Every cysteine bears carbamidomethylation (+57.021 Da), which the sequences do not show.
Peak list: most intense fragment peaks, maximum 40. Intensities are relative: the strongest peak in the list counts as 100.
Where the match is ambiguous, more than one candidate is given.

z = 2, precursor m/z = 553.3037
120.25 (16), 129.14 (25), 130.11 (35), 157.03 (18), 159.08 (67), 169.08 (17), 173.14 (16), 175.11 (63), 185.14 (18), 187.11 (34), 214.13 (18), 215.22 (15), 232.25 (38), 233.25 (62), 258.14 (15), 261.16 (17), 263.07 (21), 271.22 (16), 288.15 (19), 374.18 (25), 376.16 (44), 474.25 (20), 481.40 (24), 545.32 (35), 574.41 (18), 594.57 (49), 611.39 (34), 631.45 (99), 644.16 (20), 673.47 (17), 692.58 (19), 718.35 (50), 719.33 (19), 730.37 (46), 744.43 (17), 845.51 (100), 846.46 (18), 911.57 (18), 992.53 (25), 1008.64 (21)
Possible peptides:
1) IFDVGGASAIR (near certain)
PTMs: none
Molecular formula: C49H80N14O15
Monoisotopic mass: 1104.5928 Da
Mass error: +0.1 ppm
Share of listed intensity explained: 45%
Bond coverage: 7 of 10
Organism: Mycolicibacterium smegmatis
Residues whose order the peaks leave open: G6-A9
Assignments: 845.51 (y9) | 631.45 (y7) | 175.11 (y1) | 233.25 (a2) | 730.37 (y8) | 376.16 (b3) | 992.53 (y10) | 288.15 (y2) | 157.03 (y1-H2O) | 574.41 (y6) | 846.46 (y9 isotope) | 261.16 (b2) | 271.22 (y2-NH3) | 120.25 (immonium F)

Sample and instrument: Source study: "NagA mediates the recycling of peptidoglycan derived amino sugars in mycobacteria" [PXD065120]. The specimen is from Mycolicibacterium smegmatis. Conditions of this sample: material: whole cells; medium: Middlebrook 7H9; time: mid-exponential phase (OD600 0.8); genotype: wild type. The digestion used trypsin. Instrument | Orbitrap Fusion. Fragment masses are of low resolution, good to about 0.5 m/z.